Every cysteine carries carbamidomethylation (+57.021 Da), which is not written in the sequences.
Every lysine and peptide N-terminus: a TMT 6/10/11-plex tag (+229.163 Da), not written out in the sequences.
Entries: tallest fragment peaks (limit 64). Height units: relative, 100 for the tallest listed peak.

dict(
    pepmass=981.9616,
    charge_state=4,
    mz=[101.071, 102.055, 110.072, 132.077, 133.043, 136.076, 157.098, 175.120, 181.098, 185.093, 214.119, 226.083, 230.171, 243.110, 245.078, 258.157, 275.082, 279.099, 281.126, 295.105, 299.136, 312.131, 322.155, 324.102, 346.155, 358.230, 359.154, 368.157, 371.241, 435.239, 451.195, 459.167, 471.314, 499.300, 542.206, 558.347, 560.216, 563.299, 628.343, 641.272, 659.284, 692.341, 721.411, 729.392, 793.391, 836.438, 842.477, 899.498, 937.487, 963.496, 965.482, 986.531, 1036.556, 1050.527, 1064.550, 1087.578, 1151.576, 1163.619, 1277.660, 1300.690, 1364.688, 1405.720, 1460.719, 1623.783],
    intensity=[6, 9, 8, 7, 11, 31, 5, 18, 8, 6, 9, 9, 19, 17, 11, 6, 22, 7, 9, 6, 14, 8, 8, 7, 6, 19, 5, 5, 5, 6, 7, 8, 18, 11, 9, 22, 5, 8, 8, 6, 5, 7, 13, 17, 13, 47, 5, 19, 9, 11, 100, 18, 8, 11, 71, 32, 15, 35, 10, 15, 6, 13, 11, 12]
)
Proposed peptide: QLSYDEVVNQSSPSNCTVYCGGVTSGLTEQLM(ox)R
Probability: 99%
Modifications: oxidation on M32; Molecular formula: C160[13C]4H263N44[15N]O60S3; Precursor error: -0.1 ppm; Intensity explained: 91%; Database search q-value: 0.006; Source protein: Cytotoxic granule associated RNA binding protein TIA1 (TIA1, P31483); Position in protein: 199-231; Protein's organism: Homo sapiens; Neutral mass: 3923.817 Da
Fragment assignments:
imm Q 101.071
imm E 102.055
imm C(cam) 133.043
imm Y 136.076
int(GV) 157.098
y(1) 175.120
int(SP) 185.093
int(VN) 214.119
tag ion 230.171
int(NQ) 243.110
int(DE) 245.078
y(2)-CH4SO 258.157
int(NC) 275.082
int(YD) 279.099
int(PSN-H2O) 281.126
int(PSN) 299.136
y(2) 322.155
int(YC) 324.102
b(1) 358.230
y(3)-CH4SO 371.241
y(3) 435.239
int(PSNC) 459.167
b(2) 471.314
y(4)-CH4SO 499.300
b(3) 558.347
int(PSNCT) 560.216
y(4) 563.299
y(5)-CH4SO 628.343
int(PSNCTV) 659.284
y(5) 692.341
b(4) 721.411
y(6)-CH4SO 729.392
y(6) 793.391
b(5) 836.438
y(7)-CH4SO 842.477
y(8)-CH4SO 899.498
a(6) 937.487
y(8) 963.496
b(6) 965.482
y(9)-CH4SO 986.531
a(7) 1036.556
y(9) 1050.527
b(7) 1064.550
y(10)-CH4SO 1087.578
y(10) 1151.576
b(8) 1163.619
b(9) 1277.660
y(13)-CH4SO 1300.690
y(13) 1364.688
b(10) 1405.720
y(14)-CH4SO 1460.719
y(15)-CH4SO 1623.783

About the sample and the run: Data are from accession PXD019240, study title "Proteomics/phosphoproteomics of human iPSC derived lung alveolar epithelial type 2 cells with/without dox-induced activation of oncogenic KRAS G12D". The analysed material came from Homo sapiens. Sample conditions: strain: iPSC line with NKX2-1 GFP and SFTPC tdTomato reporters; material: iPSC-derived alveolar epithelial type 2 cells; genotype: doxycycline-inducible KRAS G12D in AAVS1; extract: whole proteome; tmt mix: doxycycline vs vehicle. Digestion of the proteins employed trypsin. MS instrument: Q Exactive HF-X. Multiply charged fragments may be listed at their singly charged m/z, since the data were charge-deconvoluted.